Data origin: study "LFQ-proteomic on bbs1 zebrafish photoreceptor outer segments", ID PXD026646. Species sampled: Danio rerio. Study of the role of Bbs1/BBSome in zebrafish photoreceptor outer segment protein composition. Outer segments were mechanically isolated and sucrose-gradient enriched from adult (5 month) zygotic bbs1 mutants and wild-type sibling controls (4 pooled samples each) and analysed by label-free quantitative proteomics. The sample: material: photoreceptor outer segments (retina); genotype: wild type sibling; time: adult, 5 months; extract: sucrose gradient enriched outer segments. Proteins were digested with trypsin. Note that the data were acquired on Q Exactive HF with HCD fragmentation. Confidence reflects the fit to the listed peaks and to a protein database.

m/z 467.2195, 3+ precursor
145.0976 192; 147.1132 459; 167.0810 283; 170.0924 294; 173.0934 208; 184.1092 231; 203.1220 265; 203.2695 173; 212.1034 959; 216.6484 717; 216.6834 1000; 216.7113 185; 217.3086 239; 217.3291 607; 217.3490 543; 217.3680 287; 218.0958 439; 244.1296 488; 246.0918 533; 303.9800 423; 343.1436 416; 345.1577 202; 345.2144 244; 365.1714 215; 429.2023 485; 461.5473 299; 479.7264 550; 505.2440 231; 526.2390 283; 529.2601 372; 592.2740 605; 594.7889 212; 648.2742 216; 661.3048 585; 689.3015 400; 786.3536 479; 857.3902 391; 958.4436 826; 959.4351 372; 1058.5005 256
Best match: PNMVTAGHSC[Carbamidomethyl]PTK - 99%
Mods: carbamidomethylation on C10
Molecular formula: C57H94N18O19S2
Monoisotopic mass: 1398.6384 Da
Precursor error: -1.2 ppm
Intensity explained: 55%
Bonds covered: 10 of 12
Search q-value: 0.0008
Residues the ladder does not order: P1-N2, P11-T12
Fragment matches:
- 145.0976: int TA-CO
- 147.1132: y1
- 173.0934: int TA
- 184.1092: a2
- 212.1034: b2
- 218.0958: int NM-CO
- 246.0918: int NM
- 343.1436: b3
- 345.1577: int NMV
- 345.2144: y3
- 365.1714: y6(2+)
- 429.2023: y8(2+)
- 461.5473: prec-NH3(3+)
- 479.7264: y9(2+)
- 505.2440: y4
- 526.2390: b5-NH3
- 529.2601: y10(2+)
- 592.2740: y5
- 594.7889: y11(2+)
- 786.3536: y7
- 857.3902: y8
- 958.4436: y9